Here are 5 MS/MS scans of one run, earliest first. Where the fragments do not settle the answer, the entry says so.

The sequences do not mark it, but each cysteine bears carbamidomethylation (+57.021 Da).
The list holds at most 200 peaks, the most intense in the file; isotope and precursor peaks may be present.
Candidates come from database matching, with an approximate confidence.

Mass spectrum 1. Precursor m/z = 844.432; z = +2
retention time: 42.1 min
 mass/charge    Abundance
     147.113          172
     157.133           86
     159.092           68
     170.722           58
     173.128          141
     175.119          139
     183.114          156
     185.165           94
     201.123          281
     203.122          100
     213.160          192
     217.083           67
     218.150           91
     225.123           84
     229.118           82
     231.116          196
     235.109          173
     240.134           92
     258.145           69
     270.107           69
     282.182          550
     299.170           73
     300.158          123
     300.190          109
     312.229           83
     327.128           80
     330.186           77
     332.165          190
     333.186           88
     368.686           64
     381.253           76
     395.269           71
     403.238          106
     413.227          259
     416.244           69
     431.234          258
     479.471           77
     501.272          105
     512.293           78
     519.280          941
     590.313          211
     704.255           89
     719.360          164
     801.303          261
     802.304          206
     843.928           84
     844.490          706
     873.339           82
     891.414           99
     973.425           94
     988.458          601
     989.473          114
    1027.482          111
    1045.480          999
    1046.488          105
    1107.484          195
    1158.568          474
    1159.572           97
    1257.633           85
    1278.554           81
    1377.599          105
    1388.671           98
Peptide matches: unassigned

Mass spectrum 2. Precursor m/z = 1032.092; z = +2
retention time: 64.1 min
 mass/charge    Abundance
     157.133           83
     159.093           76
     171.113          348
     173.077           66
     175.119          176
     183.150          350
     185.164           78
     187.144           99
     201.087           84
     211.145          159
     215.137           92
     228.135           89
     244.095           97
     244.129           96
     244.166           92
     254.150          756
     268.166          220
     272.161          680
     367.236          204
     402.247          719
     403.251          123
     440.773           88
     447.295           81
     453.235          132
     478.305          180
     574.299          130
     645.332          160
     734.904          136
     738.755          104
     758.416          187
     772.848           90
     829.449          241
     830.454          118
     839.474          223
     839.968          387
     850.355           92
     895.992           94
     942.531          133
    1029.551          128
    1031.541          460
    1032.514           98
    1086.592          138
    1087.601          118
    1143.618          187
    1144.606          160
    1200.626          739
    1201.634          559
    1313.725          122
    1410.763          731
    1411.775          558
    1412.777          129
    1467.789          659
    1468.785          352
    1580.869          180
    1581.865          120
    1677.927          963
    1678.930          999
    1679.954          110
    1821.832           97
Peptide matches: {"AVTLPLGPIGGGSIALAGDGGLR with an M+1 precursor": "99%"}
Bonds covered: 18 of 22 | Order not shown by the fragments: A1-V2, G18-D19, G20-L22
Interpreted peaks:
ion	m/z
y1	175.119
y4	402.247
y6	574.299
y7	645.332
y8	758.416
y9	829.449
y10	942.531
y11	1029.551
y12	1086.592
y13	1143.618
y14	1200.626
y15	1313.725
y16	1410.763
y17	1467.789
y18	1580.869
y19	1677.927
y19 2+	839.474
y20 2+	895.992
b2	171.113
b3	272.161
b3-H2O	254.150
b4-H2O	367.236
a3	244.166
int LP-CO	183.150
int TL-CO	187.144
int LP	211.145
int TL	215.137
int IGG	228.135
int PLG	268.166
int PLGPI	478.305
y4 isotope	403.251
y9 isotope	830.454
y19 2+ isotope	839.968
y12 isotope	1087.601
y14 isotope	1201.634
y16 isotope	1411.775
y16 2nd isotope	1412.777
y17 isotope	1468.785
y18 isotope	1581.865
y19 isotope	1678.930

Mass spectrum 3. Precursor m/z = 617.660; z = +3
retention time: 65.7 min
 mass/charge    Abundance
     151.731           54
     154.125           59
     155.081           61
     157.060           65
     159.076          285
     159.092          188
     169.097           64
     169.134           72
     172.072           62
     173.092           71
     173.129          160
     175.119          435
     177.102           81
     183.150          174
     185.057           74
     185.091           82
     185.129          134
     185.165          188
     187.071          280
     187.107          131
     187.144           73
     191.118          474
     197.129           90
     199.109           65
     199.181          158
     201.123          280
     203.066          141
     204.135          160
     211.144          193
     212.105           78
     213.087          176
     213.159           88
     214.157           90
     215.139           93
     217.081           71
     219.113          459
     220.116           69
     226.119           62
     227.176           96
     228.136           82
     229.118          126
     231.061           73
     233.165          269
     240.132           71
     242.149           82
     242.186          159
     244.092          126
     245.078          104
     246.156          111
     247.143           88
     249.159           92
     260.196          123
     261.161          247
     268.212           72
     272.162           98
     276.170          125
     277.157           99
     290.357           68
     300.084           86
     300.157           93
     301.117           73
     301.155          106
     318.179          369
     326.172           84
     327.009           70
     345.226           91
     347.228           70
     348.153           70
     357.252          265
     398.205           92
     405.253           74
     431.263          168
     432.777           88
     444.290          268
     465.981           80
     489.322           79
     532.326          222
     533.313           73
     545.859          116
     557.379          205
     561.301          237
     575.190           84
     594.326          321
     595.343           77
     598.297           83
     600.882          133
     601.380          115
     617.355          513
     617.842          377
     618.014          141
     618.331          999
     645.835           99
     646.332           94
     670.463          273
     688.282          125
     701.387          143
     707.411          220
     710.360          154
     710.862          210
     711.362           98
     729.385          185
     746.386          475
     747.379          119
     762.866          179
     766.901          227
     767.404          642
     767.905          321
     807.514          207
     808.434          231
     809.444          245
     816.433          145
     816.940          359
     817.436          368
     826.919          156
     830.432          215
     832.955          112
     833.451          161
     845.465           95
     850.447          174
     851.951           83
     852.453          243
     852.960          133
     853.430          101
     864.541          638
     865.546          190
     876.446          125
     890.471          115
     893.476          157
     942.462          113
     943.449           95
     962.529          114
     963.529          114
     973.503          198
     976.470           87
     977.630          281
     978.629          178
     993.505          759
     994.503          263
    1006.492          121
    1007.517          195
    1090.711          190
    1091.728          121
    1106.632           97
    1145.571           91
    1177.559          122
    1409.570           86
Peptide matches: {"FAVLEVAREDEFSPLK with an M+1 precursor": "99%"}
Bonds covered: 8 of 15 | Order not shown by the fragments: V6-F12, L15-K16
Interpreted peaks:
ion	m/z
y2	260.196
y3	357.252
y4	444.290
y11 2+	645.835
y12 2+	710.360
y13 2+	766.901
y14 2+	816.433
y15 2+	851.951
b2	219.113
b3	318.179
b4	431.263
b13 2+	747.379
y2-H2O	242.186
a2	191.118
b2 isotope	220.116
y11 2+ isotope	646.332
y12 2+ isotope	710.862
y12 2+ 2nd isotope	711.362
y13 2+ isotope	767.404
y13 2+ 2nd isotope	767.905
y14 2+ isotope	816.940
y14 2+ 2nd isotope	817.436
y15 2+ isotope	852.453
y15 2+ 2nd isotope	852.960

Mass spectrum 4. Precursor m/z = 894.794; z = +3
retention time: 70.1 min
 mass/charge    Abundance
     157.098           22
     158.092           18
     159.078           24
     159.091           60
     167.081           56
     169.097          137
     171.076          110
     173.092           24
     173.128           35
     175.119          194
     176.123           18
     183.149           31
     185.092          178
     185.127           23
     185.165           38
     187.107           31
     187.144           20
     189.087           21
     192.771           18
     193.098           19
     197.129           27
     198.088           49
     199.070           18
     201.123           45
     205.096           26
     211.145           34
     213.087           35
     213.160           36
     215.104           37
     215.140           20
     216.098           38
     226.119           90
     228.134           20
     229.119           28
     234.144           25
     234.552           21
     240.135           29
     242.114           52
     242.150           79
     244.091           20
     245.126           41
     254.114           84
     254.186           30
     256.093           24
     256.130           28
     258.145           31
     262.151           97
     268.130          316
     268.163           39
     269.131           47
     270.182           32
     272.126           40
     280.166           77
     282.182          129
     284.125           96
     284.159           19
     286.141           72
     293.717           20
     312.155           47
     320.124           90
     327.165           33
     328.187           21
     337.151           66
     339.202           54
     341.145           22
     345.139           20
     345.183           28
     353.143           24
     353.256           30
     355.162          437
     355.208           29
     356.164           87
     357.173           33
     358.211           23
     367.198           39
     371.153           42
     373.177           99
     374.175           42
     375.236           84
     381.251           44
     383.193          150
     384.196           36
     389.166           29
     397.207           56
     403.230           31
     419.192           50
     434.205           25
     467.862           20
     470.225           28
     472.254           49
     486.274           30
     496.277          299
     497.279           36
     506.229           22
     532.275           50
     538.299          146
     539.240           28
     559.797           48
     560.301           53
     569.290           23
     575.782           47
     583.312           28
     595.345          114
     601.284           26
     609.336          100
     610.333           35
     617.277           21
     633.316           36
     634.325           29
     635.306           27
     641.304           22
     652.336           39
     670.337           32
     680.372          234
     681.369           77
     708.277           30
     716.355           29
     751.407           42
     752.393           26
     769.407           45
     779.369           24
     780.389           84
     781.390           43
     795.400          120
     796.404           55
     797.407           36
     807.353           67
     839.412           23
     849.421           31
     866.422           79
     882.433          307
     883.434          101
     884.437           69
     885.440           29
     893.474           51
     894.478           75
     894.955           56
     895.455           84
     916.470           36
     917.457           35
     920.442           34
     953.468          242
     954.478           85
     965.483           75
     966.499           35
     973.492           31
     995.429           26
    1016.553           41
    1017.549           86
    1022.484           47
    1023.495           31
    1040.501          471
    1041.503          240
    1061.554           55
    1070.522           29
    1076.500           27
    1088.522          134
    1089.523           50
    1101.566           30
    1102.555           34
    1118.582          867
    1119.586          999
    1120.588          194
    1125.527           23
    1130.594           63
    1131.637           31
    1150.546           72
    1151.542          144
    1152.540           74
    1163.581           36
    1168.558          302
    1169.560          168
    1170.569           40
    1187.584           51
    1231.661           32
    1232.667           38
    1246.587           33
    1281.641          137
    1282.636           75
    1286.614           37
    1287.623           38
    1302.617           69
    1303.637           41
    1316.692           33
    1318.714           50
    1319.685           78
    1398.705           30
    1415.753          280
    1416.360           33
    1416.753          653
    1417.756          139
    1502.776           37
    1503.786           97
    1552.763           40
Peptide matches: {"VDPAIVDSSVFGN[Deamidated]VIQSASDAAYLSR": "70%", "VDPAIVDSSVFGNVIQSASDAAYLSR with an M+1 precursor": "15%"}
The 1 Da shift has two readings: isotope or deamidation.
Interpreted peaks, taking the likeliest candidate:
ion	m/z
y1	175.119
y2	262.151
y3	375.236
y4	538.299
y5	609.336
y6	680.372
y7	795.400
y8	882.433
y9	953.468
y10	1040.501
y11	1168.558
y12	1281.641
y15	1552.763
b2	215.104
b3	312.155
b4	383.193
b5	496.277
b6	595.345
b13	1302.617
y1-NH3	158.092
y2-NH3	245.126
y3-NH3	358.211
y10-H2O	1022.484
y11-H2O	1150.546
y11-NH3	1151.542
y11-H2O 2+	575.782
b9-H2O	866.422
a2	187.107
a3	284.159
int GN[Deamidated]V	272.126
int PAI	282.182
int DPA	284.125
int FGN[Deamidated]	320.124
int IVD	328.187
int ASDA	345.139
int PAIV	381.251
int VDSS	389.166
int DPAI	397.207
int VFGN[Deamidated]	419.192
int PAIVDS	583.312
y1 isotope	176.123
b4 isotope	384.196
b5 isotope	497.279
y7 isotope	796.404
y7 2nd isotope	797.407
y8 isotope	883.434
y8 2nd isotope	884.437
y8 3rd isotope	885.440
y9 isotope	954.478
y10-H2O isotope	1023.495
y10 isotope	1041.503
y11-NH3 isotope	1152.540
y11 isotope	1169.560
y11 2nd isotope	1170.569
y12 isotope	1282.636

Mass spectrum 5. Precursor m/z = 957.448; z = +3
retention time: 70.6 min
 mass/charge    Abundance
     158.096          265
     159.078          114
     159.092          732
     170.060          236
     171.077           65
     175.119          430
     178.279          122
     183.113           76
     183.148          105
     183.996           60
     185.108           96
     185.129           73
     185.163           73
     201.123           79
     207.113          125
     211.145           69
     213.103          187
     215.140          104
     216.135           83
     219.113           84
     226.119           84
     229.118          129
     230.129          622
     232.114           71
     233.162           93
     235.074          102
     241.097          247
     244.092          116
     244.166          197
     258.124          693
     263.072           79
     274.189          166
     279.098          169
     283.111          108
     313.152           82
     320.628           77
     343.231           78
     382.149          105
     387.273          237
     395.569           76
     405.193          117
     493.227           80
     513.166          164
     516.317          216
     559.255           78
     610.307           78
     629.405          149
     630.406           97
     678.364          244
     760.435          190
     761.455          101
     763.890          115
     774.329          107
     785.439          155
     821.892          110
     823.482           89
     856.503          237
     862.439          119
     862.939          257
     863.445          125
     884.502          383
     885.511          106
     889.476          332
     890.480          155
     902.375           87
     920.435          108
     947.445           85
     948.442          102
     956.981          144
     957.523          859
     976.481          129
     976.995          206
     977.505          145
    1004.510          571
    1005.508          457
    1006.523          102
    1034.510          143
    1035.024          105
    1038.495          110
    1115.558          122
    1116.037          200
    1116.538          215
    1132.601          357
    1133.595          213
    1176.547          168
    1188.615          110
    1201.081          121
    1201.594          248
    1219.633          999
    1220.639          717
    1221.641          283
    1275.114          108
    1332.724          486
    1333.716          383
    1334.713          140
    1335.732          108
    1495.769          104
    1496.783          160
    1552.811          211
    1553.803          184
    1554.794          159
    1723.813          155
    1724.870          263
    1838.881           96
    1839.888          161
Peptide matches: {"WAFSM[Oxidation]YDLDGN[Deamidated]GYISKDEMLEIVR with an M+1 precursor": "90%"}
Bonds covered: 20 of 23 | Order not shown by the fragments: W1-A2, S4-M5, G10-N11
Interpreted peaks:
ion	m/z
y1	175.119
y2	274.189
y3	387.273
y4	516.317
y5	629.405
y6	760.435
y7	889.476
y8	1004.510
y9	1132.601
y10	1219.633
y11	1332.724
y12	1495.769
y13	1552.811
y15	1724.870
y15 2+	862.939
y16	1839.888
y16 2+	920.435
y17 2+	976.995
y18 2+	1034.510
y19 2+	1116.037
b2	258.124
b3	405.193
y9-NH3	1115.558
a2	230.129
int IS-H2O	183.113
int IS	201.123
int SK	216.135
int AF	219.113
int DL	229.118
int SM[Oxidation]	235.074
int YD	279.098
int SM[Oxidation]YD	513.166
W immonium	159.092
y5 isotope	630.406
y15 2+ isotope	863.445
y7 isotope	890.480
y17 2+ isotope	977.505
y8 isotope	1005.508
y19 2+ isotope	1116.538
y9 isotope	1133.595
y10 isotope	1220.639
y10 2nd isotope	1221.641
y11 isotope	1333.716
y11 2nd isotope	1334.713
y12 isotope	1496.783
y13 isotope	1553.803
y13 2nd isotope	1554.794

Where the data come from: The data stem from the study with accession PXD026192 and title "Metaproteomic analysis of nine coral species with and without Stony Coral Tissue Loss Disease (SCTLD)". Conditions of this sample: organism: Pseudodiploria clivosa; material: coral nubbin (tissue with skeleton). The protease here was trypsin. Spectra from Orbitrap Fusion Lumos.